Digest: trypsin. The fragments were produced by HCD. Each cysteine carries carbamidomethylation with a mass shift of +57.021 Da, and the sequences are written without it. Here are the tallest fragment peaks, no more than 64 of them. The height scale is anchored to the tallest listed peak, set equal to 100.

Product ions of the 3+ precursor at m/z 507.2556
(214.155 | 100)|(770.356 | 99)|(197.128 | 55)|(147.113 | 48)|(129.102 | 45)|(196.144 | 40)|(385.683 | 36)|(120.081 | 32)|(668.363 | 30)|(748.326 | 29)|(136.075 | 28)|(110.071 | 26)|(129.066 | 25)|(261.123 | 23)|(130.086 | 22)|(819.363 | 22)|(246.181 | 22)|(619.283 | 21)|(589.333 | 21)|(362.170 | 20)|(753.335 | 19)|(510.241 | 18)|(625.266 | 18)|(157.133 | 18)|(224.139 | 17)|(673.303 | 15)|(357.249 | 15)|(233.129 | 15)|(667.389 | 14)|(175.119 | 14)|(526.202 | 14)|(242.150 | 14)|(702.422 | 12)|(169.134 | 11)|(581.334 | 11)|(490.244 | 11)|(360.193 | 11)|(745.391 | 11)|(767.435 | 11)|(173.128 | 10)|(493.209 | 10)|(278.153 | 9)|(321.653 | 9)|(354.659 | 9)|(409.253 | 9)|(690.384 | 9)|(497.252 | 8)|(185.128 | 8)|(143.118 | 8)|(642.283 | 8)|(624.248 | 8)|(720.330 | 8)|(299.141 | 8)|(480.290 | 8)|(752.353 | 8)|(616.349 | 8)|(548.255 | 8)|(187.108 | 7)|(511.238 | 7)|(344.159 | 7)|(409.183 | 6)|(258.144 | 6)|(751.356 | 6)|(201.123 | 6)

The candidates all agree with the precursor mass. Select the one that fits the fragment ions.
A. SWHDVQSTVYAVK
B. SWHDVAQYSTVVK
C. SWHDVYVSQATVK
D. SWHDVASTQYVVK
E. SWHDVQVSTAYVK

E, which is SWHDVQVSTAYVK. Matching b and y ions: 7 for A, 5 for B, 4 for C, 5 for D and 9 for E.

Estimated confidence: 0.99
Peak labels:
y1: 147.113
y1-H2O: 129.102
y6: 668.363
Y immonium: 136.075
H immonium: 110.071
y1-NH3: 130.086
y2: 246.181
b6: 753.335
b5: 625.266
b4: 526.202
y5: 581.334
y7: 767.435
y4: 480.290